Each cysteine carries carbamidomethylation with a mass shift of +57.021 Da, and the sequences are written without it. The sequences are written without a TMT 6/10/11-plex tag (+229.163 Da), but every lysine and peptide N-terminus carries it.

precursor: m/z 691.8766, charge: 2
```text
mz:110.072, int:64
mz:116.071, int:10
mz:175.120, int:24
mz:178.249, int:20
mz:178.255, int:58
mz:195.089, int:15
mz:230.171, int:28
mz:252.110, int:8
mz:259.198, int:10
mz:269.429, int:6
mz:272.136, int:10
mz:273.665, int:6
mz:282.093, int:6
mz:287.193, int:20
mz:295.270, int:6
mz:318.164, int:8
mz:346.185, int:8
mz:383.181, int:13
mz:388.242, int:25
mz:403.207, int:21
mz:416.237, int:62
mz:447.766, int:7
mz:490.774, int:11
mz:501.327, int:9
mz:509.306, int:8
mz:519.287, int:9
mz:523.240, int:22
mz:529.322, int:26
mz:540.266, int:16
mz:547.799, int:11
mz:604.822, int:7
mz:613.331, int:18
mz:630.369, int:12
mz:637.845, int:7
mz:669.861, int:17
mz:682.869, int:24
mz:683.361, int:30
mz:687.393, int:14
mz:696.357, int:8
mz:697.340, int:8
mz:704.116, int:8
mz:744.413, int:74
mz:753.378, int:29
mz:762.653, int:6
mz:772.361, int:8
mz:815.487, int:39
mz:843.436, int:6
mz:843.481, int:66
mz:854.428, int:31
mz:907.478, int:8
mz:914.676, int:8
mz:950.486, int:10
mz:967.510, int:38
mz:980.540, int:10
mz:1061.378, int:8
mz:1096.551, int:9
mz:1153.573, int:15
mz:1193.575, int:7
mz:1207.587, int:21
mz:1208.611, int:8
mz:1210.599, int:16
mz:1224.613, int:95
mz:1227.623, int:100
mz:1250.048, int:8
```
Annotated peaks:
* 110.072 = H immonium
* 175.120 = y1+
* 195.089 = internal-HG
* 230.171 = whole tag
* 252.110 = internal-HGG
* 259.198 = a1+
* 272.136 = y2-NH3+
* 287.193 = b1+
* 346.185 = y3+
* 388.242 = a2+
* 403.207 = y4+
* 416.237 = b2+
* 490.774 = b8++
* 501.327 = a3+
* 519.287 = b9++
* 523.240 = y5-NH3+
* 529.322 = b3+
* 540.266 = y5+
* 547.799 = b10++
* 604.822 = b11++
* 630.369 = b4+
* 682.869 = parent-H2O++
* 683.361 = parent-NH3++
* 687.393 = b5+
* 696.357 = y7+
* 744.413 = b6+
* 753.378 = y8+
* 815.487 = a7+
* 843.481 = b7+
* 854.428 = y9+
* 950.486 = y10-NH3+
* 967.510 = y10+
* 980.540 = b8+
* 1096.551 = y11+
Proposed sequence: GEITGGVHGGNR
Certainty: 99%
Modified residues: only the fixed ones | Monoisotopic mass: 1381.7265 Da | Precursor error: +8.8 ppm | Intensity explained: 61% | Bonds covered: 11 of 11 | Organism: Desulfitobacterium hafniense | Measured neutral mass: 1381.739 Da | Termini: one end was not made by the enzyme | Order not shown by the fragments: none

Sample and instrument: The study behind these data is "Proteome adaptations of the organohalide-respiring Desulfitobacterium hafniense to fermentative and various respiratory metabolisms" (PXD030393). Taxon: Desulfitobacterium hafniense DCB-2. Sample details: strain: DCB-2; material: cells; extract: OFF-Gel peptide fraction; fraction: 10. The peptides result from digestion with trypsin. Setup: Orbitrap Fusion Lumos, HCD.